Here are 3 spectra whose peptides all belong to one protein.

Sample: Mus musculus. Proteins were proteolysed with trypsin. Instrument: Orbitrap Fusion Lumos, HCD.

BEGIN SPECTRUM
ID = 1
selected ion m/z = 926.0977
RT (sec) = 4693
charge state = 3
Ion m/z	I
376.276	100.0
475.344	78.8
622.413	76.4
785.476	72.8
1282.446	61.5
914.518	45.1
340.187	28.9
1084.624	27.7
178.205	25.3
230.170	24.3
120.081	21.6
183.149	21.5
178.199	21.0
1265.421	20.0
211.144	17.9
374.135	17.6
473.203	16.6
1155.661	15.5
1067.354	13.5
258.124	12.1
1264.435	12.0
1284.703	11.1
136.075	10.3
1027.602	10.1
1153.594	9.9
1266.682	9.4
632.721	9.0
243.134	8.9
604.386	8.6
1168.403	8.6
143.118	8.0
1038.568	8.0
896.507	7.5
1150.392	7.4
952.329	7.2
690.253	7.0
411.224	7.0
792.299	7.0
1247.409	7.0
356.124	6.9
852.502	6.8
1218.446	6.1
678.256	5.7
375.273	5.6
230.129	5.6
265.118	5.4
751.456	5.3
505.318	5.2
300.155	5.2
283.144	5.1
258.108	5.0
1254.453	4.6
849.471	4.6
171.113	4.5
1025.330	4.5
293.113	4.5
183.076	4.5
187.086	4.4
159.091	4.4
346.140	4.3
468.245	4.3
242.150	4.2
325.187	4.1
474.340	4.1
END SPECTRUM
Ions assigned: y1 +K[+229.1629] 376.28, y2 +V 475.34, y3 +F 622.41, y4 +Y 785.48, y5 +E 914.52, y6 +L 1027.60, y7 +G 1084.62, y8 +A 1155.66, y9 +E 1284.70, b2 +AW 258.12, b6 678.26, b7 +N 792.30, b8 +C[+57.0215] 952.33, b9 +D 1067.35, b10 +T 1168.40, b11 +N 1282.45, y5-18 896.51, y9-18 1266.68, b10-18 1150.39, b11-64 1218.45, b11-18 1264.44, b11-17 1265.42, a2 230.13, a11 1254.45, GL-28 internal 143.12, GL internal 171.11, PL-28 internal 183.15, PL internal 211.14, AGL internal 242.15, LE internal 243.13, EAG internal 258.11, EY-28 internal 265.12, EY internal 293.11, GLE internal 300.16, NPL internal 325.19, PLE internal 340.19, PLEA internal 411.22, PLEAG internal 468.25, imm(F) 120.08, imm(Y) 136.08, imm(W) 159.09, tag ion 230.17
Peptide matches:
  AWGSEM[+15.9949]NC[+57.0215]DTNPLEAGLEYFVK[+229.1629] (prob. 99%)

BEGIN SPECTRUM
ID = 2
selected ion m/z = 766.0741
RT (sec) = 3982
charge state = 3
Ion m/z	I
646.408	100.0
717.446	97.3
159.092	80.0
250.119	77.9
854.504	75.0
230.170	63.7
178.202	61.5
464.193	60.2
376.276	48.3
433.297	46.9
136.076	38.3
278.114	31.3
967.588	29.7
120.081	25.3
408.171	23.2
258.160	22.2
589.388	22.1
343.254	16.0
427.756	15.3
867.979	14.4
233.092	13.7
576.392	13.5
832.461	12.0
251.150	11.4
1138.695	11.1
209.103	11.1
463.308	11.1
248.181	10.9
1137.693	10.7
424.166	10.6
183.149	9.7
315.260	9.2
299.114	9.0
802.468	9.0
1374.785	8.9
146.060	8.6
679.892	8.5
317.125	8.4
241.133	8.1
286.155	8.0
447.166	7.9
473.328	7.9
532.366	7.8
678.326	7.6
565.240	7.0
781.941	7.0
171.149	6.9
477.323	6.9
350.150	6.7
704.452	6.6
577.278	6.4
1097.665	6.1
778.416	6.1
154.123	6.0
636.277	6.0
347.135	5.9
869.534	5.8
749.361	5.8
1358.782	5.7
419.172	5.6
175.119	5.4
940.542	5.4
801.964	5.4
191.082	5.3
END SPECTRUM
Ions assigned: y1 +K[+229.1629] 376.28, y2 +G 433.30, y3 +V 532.37, y4 +G 589.39, y5 +G 646.41, y6 +A 717.45, y7 +H 854.50, y7^2 427.76, y8 +I 967.59, y10 +GI 1137.69, b2 +NY 278.11, b3 +W 464.19, b3-17 447.17, a2 250.12, HA internal 209.10, IH internal 251.15, WV-28 internal 258.16, WV internal 286.16, YW internal 350.15, imm(F) 120.08, imm(Y) 136.08, imm(W) 159.09, tag ion 230.17, y10 13C 1138.70
Peptide matches:
  NYWVATGFGYGIIHAGGVGK[+229.1629] (prob. 99%)

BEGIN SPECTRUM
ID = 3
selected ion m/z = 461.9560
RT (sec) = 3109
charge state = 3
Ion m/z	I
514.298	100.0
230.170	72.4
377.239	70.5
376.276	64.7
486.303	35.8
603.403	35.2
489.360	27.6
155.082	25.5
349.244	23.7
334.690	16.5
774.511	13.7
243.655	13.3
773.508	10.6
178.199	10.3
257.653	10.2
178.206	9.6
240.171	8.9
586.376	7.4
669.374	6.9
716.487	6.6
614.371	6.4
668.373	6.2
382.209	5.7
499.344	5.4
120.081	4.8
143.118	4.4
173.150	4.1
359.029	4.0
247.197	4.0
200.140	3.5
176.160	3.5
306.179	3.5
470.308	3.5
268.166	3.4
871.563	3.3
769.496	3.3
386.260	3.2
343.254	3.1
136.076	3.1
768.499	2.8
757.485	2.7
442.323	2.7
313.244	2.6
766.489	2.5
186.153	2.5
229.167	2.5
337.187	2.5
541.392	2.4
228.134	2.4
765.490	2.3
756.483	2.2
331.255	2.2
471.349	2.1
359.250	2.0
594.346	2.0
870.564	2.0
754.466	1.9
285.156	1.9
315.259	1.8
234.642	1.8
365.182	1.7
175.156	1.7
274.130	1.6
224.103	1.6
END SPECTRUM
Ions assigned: y1 +K[+229.1629] 376.28, y2 +L 489.36, y3 +N 603.40, y4 +I 716.49, y5 +G 773.51, y6 +P 870.56, b1 +[+229.1629]-F 377.24, b2 +H 514.30, b2^2 257.65, b3^2 +P 306.18, b4 +G 668.37, b4^2 334.69, y1-17 359.25, y2-18 471.35, y3-17 586.38, y5-17 756.48, a1 349.24, a2 486.30, PG internal 155.08, IN-28 internal 200.14, IN internal 228.13, PGI internal 268.17, GIN internal 285.16, PGIN internal 382.21, imm(F) 120.08, tag ion 230.17
Peptide matches:
  [+229.1629]-FHPGINLK[+229.1629] (prob. 99%)

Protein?
Dimethylglycine dehydrogenase, mitochondrial (Dmgdh, Q9DBT9).

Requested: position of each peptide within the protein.
FHPGINLK (92-99), NYWVATGFGYGIIHAGGVGK (383-402), AWGSEMNCDTNPLEAGLEYFVK (719-740).

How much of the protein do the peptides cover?
Of the 869 residues in the protein, the peptides cover 50, or 6%.